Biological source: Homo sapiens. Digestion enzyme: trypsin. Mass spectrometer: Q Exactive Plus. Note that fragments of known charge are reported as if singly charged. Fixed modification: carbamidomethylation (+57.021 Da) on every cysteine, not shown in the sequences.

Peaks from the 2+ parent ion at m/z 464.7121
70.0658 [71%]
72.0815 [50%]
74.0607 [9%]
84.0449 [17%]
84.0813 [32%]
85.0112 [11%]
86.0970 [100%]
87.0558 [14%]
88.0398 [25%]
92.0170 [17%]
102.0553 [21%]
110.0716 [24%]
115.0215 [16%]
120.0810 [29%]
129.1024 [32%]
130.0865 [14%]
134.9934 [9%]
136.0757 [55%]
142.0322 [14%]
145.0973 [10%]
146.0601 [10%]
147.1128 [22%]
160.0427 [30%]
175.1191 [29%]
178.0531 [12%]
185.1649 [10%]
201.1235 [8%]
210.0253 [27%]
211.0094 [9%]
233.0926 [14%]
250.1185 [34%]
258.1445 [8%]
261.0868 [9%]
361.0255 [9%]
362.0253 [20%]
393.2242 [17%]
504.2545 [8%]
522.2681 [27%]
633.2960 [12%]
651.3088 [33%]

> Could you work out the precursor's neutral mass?
Take the m/z, subtract 1.00728, multiply what remains by 2, and you get 927.410 Da.

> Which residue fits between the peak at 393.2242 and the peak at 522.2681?
The step is 129.0439; glutamate (E) has residue mass 129.0426 and matches it.

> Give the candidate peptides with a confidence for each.
NYEEFAR [0.98]

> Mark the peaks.
- y1, 175.1191
- y3, 393.2242
- y4, 522.2681
- y5, 651.3088
- y4-H2O, 504.2545
- y5-H2O, 633.2960
- b2-NH3, 261.0868
- a1, 87.0558
- a2, 250.1185
- Imm-E-H2O, 84.0449
- Imm-E, 102.0553
- Imm-F, 120.0810
- Imm-Y, 136.0757

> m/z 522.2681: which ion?
m/z 522.2681 represents y4, namely the last 4 residues (EFAR), charge 1+.

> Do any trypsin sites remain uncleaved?
There are none.

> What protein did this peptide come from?
Calmodulin-like protein 5 (CALML5, Q9NZT1), residues 135 to 141.